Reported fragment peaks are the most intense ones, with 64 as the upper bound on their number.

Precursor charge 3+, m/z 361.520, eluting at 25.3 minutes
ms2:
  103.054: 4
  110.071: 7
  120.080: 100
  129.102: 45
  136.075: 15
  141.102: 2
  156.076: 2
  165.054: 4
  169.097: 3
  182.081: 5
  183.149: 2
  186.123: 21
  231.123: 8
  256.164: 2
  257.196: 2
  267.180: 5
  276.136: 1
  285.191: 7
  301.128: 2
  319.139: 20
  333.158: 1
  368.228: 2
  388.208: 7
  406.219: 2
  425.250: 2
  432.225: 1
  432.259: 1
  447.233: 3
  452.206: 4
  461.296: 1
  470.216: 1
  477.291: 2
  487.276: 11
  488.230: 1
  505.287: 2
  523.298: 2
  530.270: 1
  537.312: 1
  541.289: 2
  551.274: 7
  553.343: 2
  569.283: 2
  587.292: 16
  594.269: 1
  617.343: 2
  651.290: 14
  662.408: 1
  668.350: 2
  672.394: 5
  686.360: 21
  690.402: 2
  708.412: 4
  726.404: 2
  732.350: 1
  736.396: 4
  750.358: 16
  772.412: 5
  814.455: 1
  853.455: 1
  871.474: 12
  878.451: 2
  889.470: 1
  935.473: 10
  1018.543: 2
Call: FGKVGM(ox)KHY (confidence 0.99)
Mods: oxidation on M6
Molecular formula: C50H75N13O12S
Calculated mass: 1081.5379 Da
Explained intensity: 63%
Protein: Large ribosomal subunit protein uL15 (RPL27A, P46776)
Order not fixed by the main ion series: none
Fragment annotation: 110.071 immonium H; 120.080 immonium F; 136.075 immonium Y; 182.081 y_1; 186.123 internal-GK; 276.136 internal-M(ox)K; 285.191 internal-GKV; 301.128 y_2-H2O; 319.139 y_2; 333.158 internal-GM(ox)K; 432.225 internal-KVGM(ox); 432.259 b_4; 447.233 y_3; 470.216 internal-GM(ox)KH; 530.270 y_4-CH4SO; 587.292 y_5-CH4SO; 594.269 y_4; 651.290 y_5; 686.360 y_6-CH4SO; 750.358 y_6; 814.455 y_7-CH4SO; 871.474 y_8-CH4SO; 878.451 y_7; 935.473 y_8

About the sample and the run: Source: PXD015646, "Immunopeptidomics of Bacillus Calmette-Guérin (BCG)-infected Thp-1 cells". Conditions of this sample: organism: Homo sapiens infected with Mycobacterium bovis BCG; strain: THP-1; material: macrophage-like cells (PMA-differentiated); treatment: infection with BCG-GFP; extract: HLA class I-bound peptides (W6/32 immunoprecipitation); fraction: pooled even HPLC fractions. The peptides went into the measurement without being digested by a protease. The measurements were made on Orbitrap Fusion Lumos.